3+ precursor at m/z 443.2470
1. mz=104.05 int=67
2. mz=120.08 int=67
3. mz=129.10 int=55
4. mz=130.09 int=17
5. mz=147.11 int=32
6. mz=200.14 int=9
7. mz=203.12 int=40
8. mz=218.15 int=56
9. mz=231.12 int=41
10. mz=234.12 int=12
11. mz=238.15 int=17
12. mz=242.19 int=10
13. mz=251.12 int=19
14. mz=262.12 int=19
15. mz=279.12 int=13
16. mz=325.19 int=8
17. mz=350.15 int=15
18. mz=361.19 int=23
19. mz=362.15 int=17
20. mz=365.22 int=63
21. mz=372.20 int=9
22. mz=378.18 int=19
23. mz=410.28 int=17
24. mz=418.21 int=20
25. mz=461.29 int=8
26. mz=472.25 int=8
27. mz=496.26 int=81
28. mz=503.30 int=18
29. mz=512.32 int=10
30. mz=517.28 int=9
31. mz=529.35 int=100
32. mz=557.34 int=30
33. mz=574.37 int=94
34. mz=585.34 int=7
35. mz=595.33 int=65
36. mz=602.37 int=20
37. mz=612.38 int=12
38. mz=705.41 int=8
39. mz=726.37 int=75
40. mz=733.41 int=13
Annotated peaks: 104.05 Imm-M | 120.08 Imm-F | 129.10 y1-H2O | 130.09 y1-NH3 | 147.11 y1 | 200.14 y2-H2O | 203.12 VM-CO internal | 218.15 y2 | 231.12 VM internal | 234.12 NF-CO internal | 242.19 b2 | 251.12 MF-CO internal | 262.12 NF internal | 279.12 MF internal | 350.15 MFA internal | 361.19 NFV internal | 362.15 MVM internal | 365.22 y3 | 378.18 FVM internal | 496.26 y4 | 503.30 b4 | 574.37 a5 | 585.34 b5-NH3 | 595.33 y5 | 602.37 b5 | 705.41 a6 | 726.37 y6 | 733.41 b6
Top hit: LKNFVMVMFAK (near certain)
Mods: none
Theoretical neutral mass: 1326.7192 Da
Precursor error: -0.0 ppm
Cleavages seen: 8 of 10
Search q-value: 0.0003
From protein: Palmitoyl-protein thioesterase 1 (NEMVEDRAFT_v1g187212, A7S9F2)
Position in protein: 182-192
Protein's organism: Nematostella vectensis
Residues the ladder does not order: L1-K2, N3-F4

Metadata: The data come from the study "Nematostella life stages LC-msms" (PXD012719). Source organism: Nematostella vectensis. Digestion: trypsin. These spectra were measured on Q Exactive. The peak lists were processed by MaxQuant, which moves fragments of known charge to their 1+ m/z.